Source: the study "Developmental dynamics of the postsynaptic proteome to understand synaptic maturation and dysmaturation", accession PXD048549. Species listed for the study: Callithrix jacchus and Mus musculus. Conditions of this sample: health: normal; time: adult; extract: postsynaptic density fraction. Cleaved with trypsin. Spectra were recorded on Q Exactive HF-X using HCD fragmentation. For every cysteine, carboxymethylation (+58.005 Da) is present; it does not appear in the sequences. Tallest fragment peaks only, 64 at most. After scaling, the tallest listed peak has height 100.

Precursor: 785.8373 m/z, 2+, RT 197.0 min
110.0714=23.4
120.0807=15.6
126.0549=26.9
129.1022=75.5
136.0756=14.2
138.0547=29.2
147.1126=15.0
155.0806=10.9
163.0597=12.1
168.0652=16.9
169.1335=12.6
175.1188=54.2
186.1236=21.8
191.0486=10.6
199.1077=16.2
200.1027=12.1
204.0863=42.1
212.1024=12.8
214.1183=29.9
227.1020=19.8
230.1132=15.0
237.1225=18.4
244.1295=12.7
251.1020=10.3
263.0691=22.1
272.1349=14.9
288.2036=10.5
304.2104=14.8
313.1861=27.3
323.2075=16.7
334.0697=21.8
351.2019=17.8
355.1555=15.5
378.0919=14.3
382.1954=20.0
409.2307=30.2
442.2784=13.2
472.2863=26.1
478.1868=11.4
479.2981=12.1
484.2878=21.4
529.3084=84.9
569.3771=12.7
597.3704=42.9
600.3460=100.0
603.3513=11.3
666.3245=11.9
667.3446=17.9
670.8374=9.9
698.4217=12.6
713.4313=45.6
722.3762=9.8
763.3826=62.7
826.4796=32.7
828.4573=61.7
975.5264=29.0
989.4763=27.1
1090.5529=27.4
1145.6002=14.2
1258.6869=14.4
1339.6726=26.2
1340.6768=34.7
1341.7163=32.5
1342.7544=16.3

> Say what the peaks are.
175.1188: y1 +R | 288.2036: y2 +I | 472.2863: y4 +PS | 529.3084: y5 +G | 600.3460: y6 +A | 713.4313: y7 +I | 828.4573: y8 +D | 975.5264: y9 +F | 1090.5529: y10 +D | 334.0697: b3 +GCD | 191.0486: a2 | 120.0807: immonium F

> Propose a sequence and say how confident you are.
GCDM(ox)DFDIAGPSIR [90%]

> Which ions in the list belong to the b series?
b3.